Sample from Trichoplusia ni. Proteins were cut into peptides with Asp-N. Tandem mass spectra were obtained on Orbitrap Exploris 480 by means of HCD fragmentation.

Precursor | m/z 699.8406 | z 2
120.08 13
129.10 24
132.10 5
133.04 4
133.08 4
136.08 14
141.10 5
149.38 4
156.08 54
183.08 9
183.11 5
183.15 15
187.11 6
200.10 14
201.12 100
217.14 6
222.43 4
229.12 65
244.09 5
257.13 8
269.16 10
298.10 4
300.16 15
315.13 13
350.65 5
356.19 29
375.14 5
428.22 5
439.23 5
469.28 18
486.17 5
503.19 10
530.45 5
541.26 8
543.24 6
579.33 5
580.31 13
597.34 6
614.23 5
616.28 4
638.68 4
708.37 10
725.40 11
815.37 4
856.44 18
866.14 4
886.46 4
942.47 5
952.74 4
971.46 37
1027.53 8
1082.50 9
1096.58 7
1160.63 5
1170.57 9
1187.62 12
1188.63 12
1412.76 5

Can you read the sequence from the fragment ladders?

At charge 2+, a precursor m/z of 699.8406 gives a neutral mass of 1397.667 Da.

y fragments, read from the C-terminus, starting with one water and one proton (19.018):
y1 156.08: +137.06 = H
y2 269.16: +113.08 = L/I
y3 356.19: +87.03 = S
y4 469.28: +113.09 = L/I
y5 597.34: +128.06 = Q
y6 725.40: +128.06 = Q
y7 856.44: +131.04 = M
y8 971.46: +115.02 = D
y10 1170.57: +199.11 = a gap consistent with A + Q
From the last y ion to the intact peptide (MH+): 228.10 = a gap consistent with D + L/I, or E + V, or M + P, or N + N

b ladder as read from the N-terminus, with a proton (1.007) as the base:
b2 229.12: +228.11 = a gap consistent with D + L/I, or E + V, or M + P
b3 300.16: +71.04 = A
b4 428.22: +128.06 = Q
b5 543.24: +115.02 = D

These singly charged ions give only part of the sequence: [228.11]AQDMQQLSLH. Read L as L or I.

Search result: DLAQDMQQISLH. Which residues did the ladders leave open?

DL accounts for the 228.11 gap (calc. 228.111).
Peptide mass: 1397.661 Da (calculated).

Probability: 99%
Peak annotations: y1 (156.08); y2 (269.16); y3 (356.19); y4 (469.28); y5 (597.34); y6 (725.40); y7 (856.44); y8 (971.46); y10 (1170.57); b2 (229.12); b3 (300.16); b4 (428.22); b5 (543.24); y5-H2O (579.33); y5-NH3 (580.31); y6-NH3 (708.37); y9-NH3 (1082.50); y9-H2O++ (541.26); a2 (201.12); int AQ (200.10); int QD (244.09); int QQ (257.13); int AQD (315.13); int QDMQ (503.19)